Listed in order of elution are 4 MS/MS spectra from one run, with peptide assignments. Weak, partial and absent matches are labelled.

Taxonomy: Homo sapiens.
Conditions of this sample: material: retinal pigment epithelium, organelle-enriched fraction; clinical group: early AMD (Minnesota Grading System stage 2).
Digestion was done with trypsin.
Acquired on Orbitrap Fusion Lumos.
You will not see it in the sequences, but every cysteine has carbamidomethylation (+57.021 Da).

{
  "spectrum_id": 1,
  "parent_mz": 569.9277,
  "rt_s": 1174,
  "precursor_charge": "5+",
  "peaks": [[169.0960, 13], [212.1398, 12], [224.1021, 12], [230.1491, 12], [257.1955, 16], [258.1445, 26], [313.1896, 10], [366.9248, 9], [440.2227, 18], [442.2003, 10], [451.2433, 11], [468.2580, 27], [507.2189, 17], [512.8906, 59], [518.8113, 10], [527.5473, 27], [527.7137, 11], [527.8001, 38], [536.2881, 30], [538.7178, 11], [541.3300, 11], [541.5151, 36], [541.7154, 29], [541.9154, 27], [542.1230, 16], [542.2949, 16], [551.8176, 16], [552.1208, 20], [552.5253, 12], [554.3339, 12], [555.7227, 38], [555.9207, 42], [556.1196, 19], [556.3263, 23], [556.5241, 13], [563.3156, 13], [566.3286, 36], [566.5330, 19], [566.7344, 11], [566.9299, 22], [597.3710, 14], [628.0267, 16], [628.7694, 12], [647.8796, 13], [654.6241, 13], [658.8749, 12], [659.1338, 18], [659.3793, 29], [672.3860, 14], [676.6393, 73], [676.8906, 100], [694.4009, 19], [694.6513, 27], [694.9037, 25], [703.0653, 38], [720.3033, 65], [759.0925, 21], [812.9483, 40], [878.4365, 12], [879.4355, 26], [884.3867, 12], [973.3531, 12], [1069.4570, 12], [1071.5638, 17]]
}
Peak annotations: none
Possible identities: no peptide assigned

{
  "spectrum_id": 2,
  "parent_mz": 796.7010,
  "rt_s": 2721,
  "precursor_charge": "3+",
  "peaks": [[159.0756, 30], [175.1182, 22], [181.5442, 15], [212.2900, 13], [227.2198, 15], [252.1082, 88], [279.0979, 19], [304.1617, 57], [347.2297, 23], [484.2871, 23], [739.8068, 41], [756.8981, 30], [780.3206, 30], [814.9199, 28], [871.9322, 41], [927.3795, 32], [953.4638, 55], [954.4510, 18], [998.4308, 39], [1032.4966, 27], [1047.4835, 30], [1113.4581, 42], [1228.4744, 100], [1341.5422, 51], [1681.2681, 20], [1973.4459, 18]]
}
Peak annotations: none
Possible identities: no confident match

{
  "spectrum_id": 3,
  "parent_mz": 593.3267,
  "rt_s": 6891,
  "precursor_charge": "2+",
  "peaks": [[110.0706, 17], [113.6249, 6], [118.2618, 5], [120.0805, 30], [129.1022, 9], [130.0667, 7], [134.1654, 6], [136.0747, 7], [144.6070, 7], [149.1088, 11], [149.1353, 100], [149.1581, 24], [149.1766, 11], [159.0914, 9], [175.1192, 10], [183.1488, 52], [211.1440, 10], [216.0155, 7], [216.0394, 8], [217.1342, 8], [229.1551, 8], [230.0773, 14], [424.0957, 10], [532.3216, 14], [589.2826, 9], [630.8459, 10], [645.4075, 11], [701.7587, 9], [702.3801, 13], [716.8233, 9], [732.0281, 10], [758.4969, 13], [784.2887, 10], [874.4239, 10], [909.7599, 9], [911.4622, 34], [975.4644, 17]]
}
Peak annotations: none
Possible identities: none found

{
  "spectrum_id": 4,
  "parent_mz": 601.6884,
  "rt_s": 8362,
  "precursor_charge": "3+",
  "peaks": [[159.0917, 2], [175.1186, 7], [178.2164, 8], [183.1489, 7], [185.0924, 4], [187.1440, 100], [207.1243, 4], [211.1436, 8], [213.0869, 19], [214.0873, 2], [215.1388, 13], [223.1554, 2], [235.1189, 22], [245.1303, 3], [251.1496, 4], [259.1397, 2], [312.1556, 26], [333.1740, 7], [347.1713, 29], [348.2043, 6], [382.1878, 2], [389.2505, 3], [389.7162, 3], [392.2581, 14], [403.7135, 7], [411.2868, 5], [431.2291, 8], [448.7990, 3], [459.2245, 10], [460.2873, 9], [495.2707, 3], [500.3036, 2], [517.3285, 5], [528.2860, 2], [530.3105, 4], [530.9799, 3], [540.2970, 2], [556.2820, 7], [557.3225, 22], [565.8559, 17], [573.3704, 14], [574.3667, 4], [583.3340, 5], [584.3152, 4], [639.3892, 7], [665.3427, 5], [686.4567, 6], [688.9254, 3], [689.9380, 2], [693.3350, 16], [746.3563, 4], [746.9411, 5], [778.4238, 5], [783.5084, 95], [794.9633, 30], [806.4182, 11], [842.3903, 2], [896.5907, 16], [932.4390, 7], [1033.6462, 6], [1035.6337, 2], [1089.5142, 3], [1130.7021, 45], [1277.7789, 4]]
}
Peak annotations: none
Possible identities: none found